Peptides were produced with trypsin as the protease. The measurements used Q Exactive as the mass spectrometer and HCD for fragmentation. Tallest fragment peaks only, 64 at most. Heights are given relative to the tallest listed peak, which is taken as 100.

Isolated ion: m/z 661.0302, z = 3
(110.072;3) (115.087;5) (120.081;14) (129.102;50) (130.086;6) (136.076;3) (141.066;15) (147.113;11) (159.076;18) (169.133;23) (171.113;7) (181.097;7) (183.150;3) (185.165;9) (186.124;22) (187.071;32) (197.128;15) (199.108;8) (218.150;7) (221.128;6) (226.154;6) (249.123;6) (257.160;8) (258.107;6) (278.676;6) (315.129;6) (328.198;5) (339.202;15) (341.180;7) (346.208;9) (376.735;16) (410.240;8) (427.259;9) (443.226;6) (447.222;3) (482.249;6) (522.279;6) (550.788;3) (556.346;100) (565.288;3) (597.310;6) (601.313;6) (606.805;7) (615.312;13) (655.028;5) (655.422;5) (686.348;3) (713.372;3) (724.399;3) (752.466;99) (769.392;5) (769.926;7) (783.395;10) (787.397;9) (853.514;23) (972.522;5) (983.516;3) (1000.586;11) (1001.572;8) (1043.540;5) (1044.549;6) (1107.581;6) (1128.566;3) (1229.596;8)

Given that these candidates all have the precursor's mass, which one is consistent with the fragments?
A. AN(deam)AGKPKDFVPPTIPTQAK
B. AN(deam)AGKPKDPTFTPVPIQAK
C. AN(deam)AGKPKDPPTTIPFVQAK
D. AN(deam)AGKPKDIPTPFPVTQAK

Chosen: B (AN(deam)AGKPKDPTFTPVPIQAK). b and y ion matches: 9 for A, 19 for B, 9 for C and 9 for D.

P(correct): 98%
Marked peaks:
| m/z | ion |
|---|---|
| 120.081 | Imm-F |
| 129.102 | y1-H2O |
| 130.086 | y1-NH3 |
| 147.113 | y1 |
| 159.076 | a2 |
| 169.133 | internal PV-CO |
| 171.113 | internal PT-CO |
| 181.097 | internal PT-H2O |
| 186.124 | internal GK |
| 187.071 | b2 |
| 197.128 | internal PV |
| 199.108 | internal PT |
| 218.150 | y2 |
| 221.128 | internal TF-CO |
| 226.154 | internal KP |
| 249.123 | internal TF |
| 257.160 | internal AGK |
| 258.107 | b3 |
| 278.676 | y5++ |
| 315.129 | b4 |
| 328.198 | y3-H2O |
| 339.202 | internal PIQ |
| 341.180 | internal PKD |
| 346.208 | y3 |
| 376.735 | y7++ |
| 410.240 | internal PIQA |
| 427.259 | y8++ |
| 443.226 | b5 |
| 447.222 | internal PTFT |
| 482.249 | b10-H2O++ |
| 556.346 | y5 |
| 606.805 | b12-NH3++ |
| 615.312 | b12++ |
| 655.028 | parent-H2O+++ |
| 686.348 | internal PKDPTF |
| 713.372 | b14++ |
| 752.466 | y7 |
| 769.926 | y14++ |
| 783.395 | b8 |
| 853.514 | y8 |
| 1000.586 | y9 |
| 1128.566 | b11 |